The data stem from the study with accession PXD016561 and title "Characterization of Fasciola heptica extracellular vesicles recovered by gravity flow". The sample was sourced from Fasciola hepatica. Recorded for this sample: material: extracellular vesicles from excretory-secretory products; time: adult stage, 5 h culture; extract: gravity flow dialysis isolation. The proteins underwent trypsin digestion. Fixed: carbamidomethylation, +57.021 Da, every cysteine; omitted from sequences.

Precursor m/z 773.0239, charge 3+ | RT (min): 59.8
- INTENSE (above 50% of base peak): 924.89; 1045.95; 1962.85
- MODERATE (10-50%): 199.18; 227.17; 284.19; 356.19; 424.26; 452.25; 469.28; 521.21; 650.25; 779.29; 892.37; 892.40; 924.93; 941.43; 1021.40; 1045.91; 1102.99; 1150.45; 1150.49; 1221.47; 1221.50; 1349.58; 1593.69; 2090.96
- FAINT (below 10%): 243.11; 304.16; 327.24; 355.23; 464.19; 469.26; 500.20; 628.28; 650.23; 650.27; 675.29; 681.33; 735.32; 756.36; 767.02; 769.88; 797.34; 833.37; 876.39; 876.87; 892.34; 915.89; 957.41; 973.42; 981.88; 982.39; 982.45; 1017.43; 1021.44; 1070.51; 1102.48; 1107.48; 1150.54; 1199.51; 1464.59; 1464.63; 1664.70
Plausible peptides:
1. LLGANPSAEDKAEELEEGCER (99%)
Elemental formula: C94H153N27O39S
Monoisotopic mass: 2316.0540 Da
Mass error: -1.8 ppm
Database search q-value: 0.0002
Neutral mass: 2316.050 Da
Labelled peaks:
y2 304.16
y3 464.19
y4 521.21
y5 650.25
y6 779.29
y7 892.37
y8 1021.44
y9 1150.45
y10 1221.50
y11 1349.58
y11++ 675.29
y12 1464.63
y13 1593.69
y13++ 797.34
y14 1664.70
y15++ 876.39
y16++ 924.89
y17 1962.85
y18++ 1017.43
y19++ 1045.95
y20++ 1102.48
y20+++ 735.32
b2 227.17
b3 284.19
b4 355.23
b5 469.28
b15++ 769.88
y16-H2O++ 915.89
y17-NH3++ 973.42
b5-NH3 452.25
a2 199.18
a4 327.24
p-H2O+++ 767.02
internal GAN 243.11
internal LGAN 356.19
internal PSAED 500.20